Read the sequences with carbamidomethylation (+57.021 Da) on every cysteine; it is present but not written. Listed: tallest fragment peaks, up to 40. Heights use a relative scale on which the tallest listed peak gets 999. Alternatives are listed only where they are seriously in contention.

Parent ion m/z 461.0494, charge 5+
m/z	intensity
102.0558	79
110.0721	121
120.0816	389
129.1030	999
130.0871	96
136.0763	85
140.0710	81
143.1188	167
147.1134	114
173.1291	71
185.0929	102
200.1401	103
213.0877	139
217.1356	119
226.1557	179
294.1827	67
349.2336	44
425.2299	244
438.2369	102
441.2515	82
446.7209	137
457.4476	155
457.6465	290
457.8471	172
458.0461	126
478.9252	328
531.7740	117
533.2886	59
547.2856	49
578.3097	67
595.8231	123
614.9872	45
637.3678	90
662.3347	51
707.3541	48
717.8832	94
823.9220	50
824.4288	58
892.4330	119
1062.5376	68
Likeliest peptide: ETAKPKPDPFKGIGQEHFFK
Certainty: 0.99
Modified residues: none
Calculated mass: 2300.1954 Da
Precursor mass error: +6.6 ppm
Matched intensity: 85%
Bond coverage: 10 of 19
Assigned peaks: 102.0558 a1, 110.0721 immonium H, 120.0816 immonium F, 129.1030 y1-H2O, 130.0871 y1-NH3, 147.1134 y1, 200.1401 int. AK, 213.0877 b2-H2O, 226.1557 int. KP, 294.1827 y2, 425.2299 b8-H2O++, 438.2369 int. PKPD, 441.2515 y3, 446.7209 y7++, 457.4476 precursor-H2O^5, 457.6465 precursor-NH3^5, 457.8471 precursor-NH3^5 M+1, 458.0461 precursor-NH3^5 M+2, 478.9252 y12+++, 531.7740 y9++, 547.2856 b10-H2O++, 578.3097 y4, 595.8231 y10++, 637.3678 b6-H2O, 707.3541 y5, 717.8832 y12++, 823.9220 y14++, 824.4288 y14++ M+1, 892.4330 y7, 1062.5376 y9

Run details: The material is from Homo sapiens. Sample details: extract: whole proteome; method: triplex SILAC (light/medium/heavy), basic reversed-phase fractionation, Q Exactive; silac mix: light DMSO, medium lenalidomide 1 uM, heavy lenalidomide 10 uM; fraction: 14. Digested with trypsin. Frag. method: HCD.